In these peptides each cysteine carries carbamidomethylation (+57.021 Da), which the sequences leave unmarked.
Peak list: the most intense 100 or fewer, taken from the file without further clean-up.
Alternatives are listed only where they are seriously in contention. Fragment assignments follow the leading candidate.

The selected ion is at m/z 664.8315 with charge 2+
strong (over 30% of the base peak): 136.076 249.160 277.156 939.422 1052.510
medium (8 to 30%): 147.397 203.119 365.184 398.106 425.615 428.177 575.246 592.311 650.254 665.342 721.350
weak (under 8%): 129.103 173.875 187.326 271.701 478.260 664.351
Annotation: y1-H2O (129.103) | imm Y (136.076) | a2 (249.160) | b2 (277.156) | y2 (365.184) | y3 (478.260) | int. ENLW(+31.99) (575.246) | y4 (592.311) | y5 (721.350) | y7 (939.422) | y8 (1052.510)
Hits:
1. YLLSMENLW(+31.99)K (confidence 90%)
PTMs: dioxidation on W9
Molecular formula: C61H93N13O18S
Intensity explained: 81%
Bond coverage: 6 of 9

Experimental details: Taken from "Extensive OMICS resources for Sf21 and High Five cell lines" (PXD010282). Organisms in this study: Spodoptera frugiperda and Trichoplusia ni. The sample: strain: High Five; material: cells; extract: tryptic peptides, high pH reversed-phase prefractionated; method: MaxQuant Andromeda peak list, HCD FTMS. Digestion was done with trypsin. The software merged each recognised isotope cluster into one peak at charge 1.